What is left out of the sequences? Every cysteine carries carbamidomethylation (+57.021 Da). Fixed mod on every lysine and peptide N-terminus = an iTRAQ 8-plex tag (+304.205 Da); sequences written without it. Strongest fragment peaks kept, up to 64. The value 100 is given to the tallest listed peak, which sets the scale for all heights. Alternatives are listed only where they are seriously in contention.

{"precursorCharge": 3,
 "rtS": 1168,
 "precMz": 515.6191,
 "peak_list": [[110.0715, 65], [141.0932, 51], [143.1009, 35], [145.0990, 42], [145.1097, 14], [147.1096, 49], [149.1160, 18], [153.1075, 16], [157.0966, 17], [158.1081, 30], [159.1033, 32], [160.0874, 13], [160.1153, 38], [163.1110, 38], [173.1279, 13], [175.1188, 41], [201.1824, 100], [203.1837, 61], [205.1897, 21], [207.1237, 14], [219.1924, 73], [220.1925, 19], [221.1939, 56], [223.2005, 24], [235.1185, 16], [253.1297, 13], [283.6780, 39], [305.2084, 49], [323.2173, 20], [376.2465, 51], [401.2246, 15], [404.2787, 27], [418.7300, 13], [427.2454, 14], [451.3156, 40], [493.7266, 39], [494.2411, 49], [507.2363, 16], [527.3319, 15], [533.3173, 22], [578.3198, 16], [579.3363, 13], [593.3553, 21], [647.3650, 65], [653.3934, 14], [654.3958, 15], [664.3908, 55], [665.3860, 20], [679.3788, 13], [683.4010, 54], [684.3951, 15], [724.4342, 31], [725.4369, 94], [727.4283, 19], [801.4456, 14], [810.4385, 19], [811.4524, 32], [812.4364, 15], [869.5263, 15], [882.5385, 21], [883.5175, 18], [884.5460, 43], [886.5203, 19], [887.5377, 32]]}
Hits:
#1 VENPHAIARPH: 75%
#2 another sequence or form: 25%
Ion assignments:
b3 647.3650
imm H 110.0715
y6 664.3908
b1 404.2787
b2 533.3173
y5 593.3553
y2-18 235.1185
y7^2 401.2246
y7 801.4456
y2 253.1297

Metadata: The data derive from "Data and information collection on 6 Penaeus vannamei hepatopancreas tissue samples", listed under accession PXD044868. Sample from Penaeus vannamei. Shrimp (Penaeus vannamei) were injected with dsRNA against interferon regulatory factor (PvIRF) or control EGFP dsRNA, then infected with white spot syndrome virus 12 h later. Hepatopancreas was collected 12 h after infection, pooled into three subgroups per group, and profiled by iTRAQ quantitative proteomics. Sample details: material: hepatopancreas; treatment: white spot syndrome virus infection; time: 12 h post infection. Proteolysis was carried out with trypsin. Spectra from Q Exactive HF.